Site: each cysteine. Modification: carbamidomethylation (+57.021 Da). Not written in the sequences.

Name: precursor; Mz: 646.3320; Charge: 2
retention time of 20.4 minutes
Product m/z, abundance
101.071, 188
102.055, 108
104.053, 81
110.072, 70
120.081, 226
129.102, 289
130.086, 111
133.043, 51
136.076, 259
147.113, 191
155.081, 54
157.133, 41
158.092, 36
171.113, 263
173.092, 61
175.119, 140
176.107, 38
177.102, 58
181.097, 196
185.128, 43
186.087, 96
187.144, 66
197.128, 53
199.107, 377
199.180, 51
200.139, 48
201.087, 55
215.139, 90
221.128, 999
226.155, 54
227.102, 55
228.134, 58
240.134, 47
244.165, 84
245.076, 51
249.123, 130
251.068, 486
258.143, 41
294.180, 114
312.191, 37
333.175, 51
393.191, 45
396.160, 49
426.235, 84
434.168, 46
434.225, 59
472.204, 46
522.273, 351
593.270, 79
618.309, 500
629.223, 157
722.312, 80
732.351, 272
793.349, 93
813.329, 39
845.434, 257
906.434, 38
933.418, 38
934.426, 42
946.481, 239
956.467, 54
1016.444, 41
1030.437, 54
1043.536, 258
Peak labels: [(147.113, "y1 +K"), (333.175, "y3 +GE"), (434.225, "y4 +T"), (618.309, "y6 +PS"), (732.351, "y7 +N"), (845.434, "y8 +I"), (946.481, "y9 +T"), (1043.536, "y10 +P"), (522.273, "y10²⁺"), (249.123, "b2 +TF"), (129.102, "y1-H2O"), (130.086, "y1-NH3"), (258.143, "y2-H2O"), (221.128, "a2"), (171.113, "int PT-CO"), (181.097, "int PT-H2O"), (187.144, "int TI-CO"), (197.128, "int TI-H2O"), (199.107, "int PT"), (200.139, "int IN-CO"), (215.139, "int TI"), (228.134, "int IN"), (294.180, "int PTI-H2O"), (312.191, "int PTI"), (426.235, "int PTIN"), (472.204, "int PSTGE"), (102.055, "Imm-E"), (120.081, "Imm-F")]
Likeliest peptide: TFPTINPSTGEK (prob. 99%)
Modifications: none | Explained intensity: 65% | Bond coverage: 8 of 11 | Order not fixed by the main ion series: T1-F2, P7-S8, G10-E11

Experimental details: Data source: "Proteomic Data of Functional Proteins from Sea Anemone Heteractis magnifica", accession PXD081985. Proteins of the sea anemone Heteractis magnifica tentacle and column were profiled by integrating transcriptome and shotgun proteomics to catalogue venom and functional protein families. This deposit holds tissue proteome runs; the tissues were compared descriptively. Conditions of this sample: organism: Heteractis magnifica; material: tentacle tissue. The protease used was trypsin. Fragment spectra were generated by HCD and measured on Q Exactive.